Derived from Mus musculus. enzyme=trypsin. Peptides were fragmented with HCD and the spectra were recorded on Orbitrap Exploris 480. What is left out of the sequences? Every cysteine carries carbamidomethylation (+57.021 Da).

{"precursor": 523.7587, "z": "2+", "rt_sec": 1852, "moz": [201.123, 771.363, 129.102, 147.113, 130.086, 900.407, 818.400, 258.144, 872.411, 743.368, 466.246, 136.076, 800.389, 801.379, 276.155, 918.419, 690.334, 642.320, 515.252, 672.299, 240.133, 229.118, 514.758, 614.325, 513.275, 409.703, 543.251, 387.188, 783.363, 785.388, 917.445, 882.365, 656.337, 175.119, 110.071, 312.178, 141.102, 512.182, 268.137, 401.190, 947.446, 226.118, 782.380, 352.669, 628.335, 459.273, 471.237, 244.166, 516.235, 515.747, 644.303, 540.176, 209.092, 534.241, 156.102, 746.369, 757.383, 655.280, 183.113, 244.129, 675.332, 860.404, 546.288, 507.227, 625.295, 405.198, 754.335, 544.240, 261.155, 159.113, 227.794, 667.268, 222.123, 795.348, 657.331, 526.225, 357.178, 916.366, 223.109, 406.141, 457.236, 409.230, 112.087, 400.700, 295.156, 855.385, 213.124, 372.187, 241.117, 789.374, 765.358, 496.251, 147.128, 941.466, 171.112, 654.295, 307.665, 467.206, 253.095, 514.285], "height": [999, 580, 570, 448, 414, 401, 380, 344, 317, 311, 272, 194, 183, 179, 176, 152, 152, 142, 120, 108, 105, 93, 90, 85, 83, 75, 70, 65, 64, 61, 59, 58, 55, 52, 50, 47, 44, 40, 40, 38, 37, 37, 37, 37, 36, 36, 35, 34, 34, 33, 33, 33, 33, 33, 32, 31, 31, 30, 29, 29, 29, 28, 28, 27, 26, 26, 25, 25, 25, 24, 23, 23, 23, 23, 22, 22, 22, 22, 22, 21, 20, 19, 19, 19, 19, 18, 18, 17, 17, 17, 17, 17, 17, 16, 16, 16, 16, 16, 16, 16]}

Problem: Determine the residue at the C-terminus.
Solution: The residue is lysine (K).

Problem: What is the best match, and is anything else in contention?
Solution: DIQREEEK (99%)

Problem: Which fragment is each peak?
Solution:
- 112.09: imm. R-NH3
- 129.10: y1-H2O
- 130.09: y1-NH3
- 147.11: y1
- 201.12: a2
- 229.12: b2
- 258.14: y2-H2O
- 276.16: y2
- 357.18: b3
- 387.19: y3-H2O
- 400.70: y6-H2O 2+
- 401.19: y6-NH3 2+
- 405.20: y3
- 409.70: y6 2+
- 457.24: y7-H2O 2+
- 466.25: y7 2+
- 496.25: b4-NH3
- 513.28: b4
- 514.76: precursor-H2O 2+
- 516.24: y4-H2O
- 534.24: y4
- 543.25: int QREE
- 544.24: int REEE
- 614.33: a5
- 625.30: b5-NH3
- 642.32: b5
- 743.37: a6
- 754.34: b6-NH3
- 771.36: b6
- 800.39: y6-H2O
- 801.38: y6-NH3
- 818.40: y6
- 872.41: a7
- 900.41: b7